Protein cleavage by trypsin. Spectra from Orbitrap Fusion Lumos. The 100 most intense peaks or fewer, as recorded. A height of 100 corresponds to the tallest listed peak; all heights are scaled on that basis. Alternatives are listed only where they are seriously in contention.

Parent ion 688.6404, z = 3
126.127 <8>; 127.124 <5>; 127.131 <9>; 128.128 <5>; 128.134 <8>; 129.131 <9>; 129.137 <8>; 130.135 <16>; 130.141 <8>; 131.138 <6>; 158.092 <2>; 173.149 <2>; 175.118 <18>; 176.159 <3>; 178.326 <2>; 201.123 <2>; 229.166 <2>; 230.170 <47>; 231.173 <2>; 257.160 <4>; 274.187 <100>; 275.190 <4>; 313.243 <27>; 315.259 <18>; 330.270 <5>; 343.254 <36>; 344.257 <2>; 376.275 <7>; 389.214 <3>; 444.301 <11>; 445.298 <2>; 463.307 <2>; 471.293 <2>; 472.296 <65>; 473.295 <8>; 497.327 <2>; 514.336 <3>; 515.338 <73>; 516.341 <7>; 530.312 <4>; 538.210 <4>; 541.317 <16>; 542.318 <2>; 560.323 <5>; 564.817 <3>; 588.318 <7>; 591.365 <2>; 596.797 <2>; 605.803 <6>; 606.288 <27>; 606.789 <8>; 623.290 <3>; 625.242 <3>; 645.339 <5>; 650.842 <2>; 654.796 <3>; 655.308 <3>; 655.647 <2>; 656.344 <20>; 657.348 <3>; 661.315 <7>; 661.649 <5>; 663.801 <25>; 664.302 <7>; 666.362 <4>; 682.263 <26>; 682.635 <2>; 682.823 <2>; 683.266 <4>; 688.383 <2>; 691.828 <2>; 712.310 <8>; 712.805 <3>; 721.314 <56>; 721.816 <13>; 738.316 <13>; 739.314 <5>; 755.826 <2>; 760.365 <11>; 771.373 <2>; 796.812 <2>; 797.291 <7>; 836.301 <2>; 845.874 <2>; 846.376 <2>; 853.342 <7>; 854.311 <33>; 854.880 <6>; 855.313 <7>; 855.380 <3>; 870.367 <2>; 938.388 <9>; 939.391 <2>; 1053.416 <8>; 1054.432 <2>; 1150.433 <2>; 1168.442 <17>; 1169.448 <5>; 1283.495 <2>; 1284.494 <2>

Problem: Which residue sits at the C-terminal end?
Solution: It is arginine (R).

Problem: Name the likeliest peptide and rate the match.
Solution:
1. [+229.1629]-IEC[+47.9847]DDK[+229.1629]GDGSC[+45.9877]DVR [very likely]

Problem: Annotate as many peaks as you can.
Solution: reporter ion 126.127, reporter ion 127.124, reporter ion 127.131, reporter ion 128.128, reporter ion 128.134, reporter ion 129.131, reporter ion 129.137, reporter ion 130.135, reporter ion 130.141, reporter ion 131.138, y1-NH3 158.092, y1 175.118, cleaved tag 230.170, cleaved tag M+1 231.173, y2-NH3 257.160, y2 274.187, y2 M+1 275.190, a1 315.259, b1 343.254, b1 M+1 344.257, y3 389.214, a2 444.301, int. DK[+229.1629]-CO 445.298, b2 472.296, int. DK[+229.1629] 473.295, int. DK[+229.1629]G 530.312, y4 538.210, int. DDK[+229.1629] 588.318, b6-H2O++ 596.797, b6++ 605.803, y9++ 606.288, y9++ M+1 606.789, b3 623.290, y5 625.242, int. DDK[+229.1629]G 645.339, y10-H2O++ 654.796, y10++ 663.801, y10++ M+1 664.302, y6 682.263, prec-H2O+++ 682.635, b8-H2O++ 682.823, y6 M+1 683.266, b8++ 691.828, y11-H2O++ 712.310, y11-H2O++ M+1 712.805, y11++ 721.314, y11++ M+1 721.816, b4 738.316, int. C[+47.9847]DDK[+229.1629] 739.314, y12++ 796.812, y7 797.291, y8-H2O 836.301, b5 853.342, y8 854.311, y8 M+1 855.313